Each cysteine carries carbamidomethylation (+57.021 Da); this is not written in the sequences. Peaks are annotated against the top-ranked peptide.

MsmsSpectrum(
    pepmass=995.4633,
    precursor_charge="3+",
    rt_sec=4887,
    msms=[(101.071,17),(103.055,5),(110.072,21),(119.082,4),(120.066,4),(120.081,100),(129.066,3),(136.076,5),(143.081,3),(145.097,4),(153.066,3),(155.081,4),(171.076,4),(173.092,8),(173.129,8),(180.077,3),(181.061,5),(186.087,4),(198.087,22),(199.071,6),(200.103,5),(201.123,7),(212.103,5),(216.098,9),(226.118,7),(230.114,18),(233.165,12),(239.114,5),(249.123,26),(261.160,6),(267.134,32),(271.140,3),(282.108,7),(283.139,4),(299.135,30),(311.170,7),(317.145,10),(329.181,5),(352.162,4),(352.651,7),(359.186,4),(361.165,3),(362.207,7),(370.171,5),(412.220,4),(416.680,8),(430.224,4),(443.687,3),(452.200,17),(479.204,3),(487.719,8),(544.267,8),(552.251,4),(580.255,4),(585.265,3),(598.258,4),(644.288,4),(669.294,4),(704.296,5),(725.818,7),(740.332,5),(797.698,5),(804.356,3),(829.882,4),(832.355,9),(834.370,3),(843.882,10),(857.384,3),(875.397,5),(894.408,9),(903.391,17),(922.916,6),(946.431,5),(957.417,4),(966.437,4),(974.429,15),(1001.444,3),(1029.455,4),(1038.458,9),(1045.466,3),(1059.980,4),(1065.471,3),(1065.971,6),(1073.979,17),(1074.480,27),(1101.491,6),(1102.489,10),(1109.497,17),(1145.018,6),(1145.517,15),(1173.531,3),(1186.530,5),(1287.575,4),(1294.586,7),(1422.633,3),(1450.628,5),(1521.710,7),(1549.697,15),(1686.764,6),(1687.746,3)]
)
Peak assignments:
y1 120.066
y2 267.134
b3 359.186
b4 430.224
b5 544.267
b6 704.296
b6 2+ 352.651
b7 832.355
b7 2+ 416.680
b8 903.391
b8 2+ 452.200
b9 974.429
b9 2+ 487.719
b10 1102.489
b11 2+ 580.255
b12 1287.575
b12 2+ 644.288
b13 1450.628
b13 2+ 725.818
b14 1549.697
b15 1686.764
b15 2+ 843.882
b16 2+ 894.408
b17 2+ 922.916
b18 2+ 966.437
b20 2+ 1038.458
b21 2+ 1073.979
b22 2+ 1109.497
b23 2+ 1145.018
y2-H2O 249.123
y3-H2O 362.207
b8-NH3 2+ 443.687
b9-NH3 2+ 479.204
b19-NH3 2+ 1001.444
b20-H2O 2+ 1029.455
b21-NH3 2+ 1065.471
b24-H2O 2+ 1186.530
a7 804.356
a8 875.397
a9 946.431
a13 1422.633
a14 1521.710
internal GA 129.066
internal AA 143.081
internal AT-CO 145.097
internal AT-H2O 155.081
internal AT 173.092
internal SL-CO 173.129
internal AN 186.087
internal QS-H2O 198.087
internal QA 200.103
internal SL 201.123
internal TQ-H2O 212.103
internal QS 216.098
internal TQ 230.114
internal LF-CO 233.165
internal HT 239.114
internal LF 261.160
internal QAA 271.140
internal TQS-H2O 299.135
internal QSL-H2O 311.170
internal TQS 317.145
internal QSL 329.181
Imm-Q 101.071
Imm-H 110.072
Imm-F 120.081
Imm-Y 136.076
b21-NH3 2+ 13C 1065.971
b21 2+ 13C 1074.480
b23 2+ 13C 1145.517
Assignment: RAMANCQAAQGQYVHTGSSGAAATQSLFT
ID confidence: 0.99
PTMs: only the fixed ones; Monoisotopic mass: 2983.3665 Da; Matched intensity: 85%; Bond coverage: 22 of 28; From protein: Fructose-bisphosphate aldolase B (Aldob, Q91Y97); Observed mass: 2983.368 Da; Specificity: one end was not made by the enzyme; Residues the ladder does not order: R1-M3, S19-G20, T24-L27

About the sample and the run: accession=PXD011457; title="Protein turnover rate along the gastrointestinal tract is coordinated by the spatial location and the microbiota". Source organism: Mus musculus. Protein cleavage by trypsin. MS/MS fragmentation: HCD.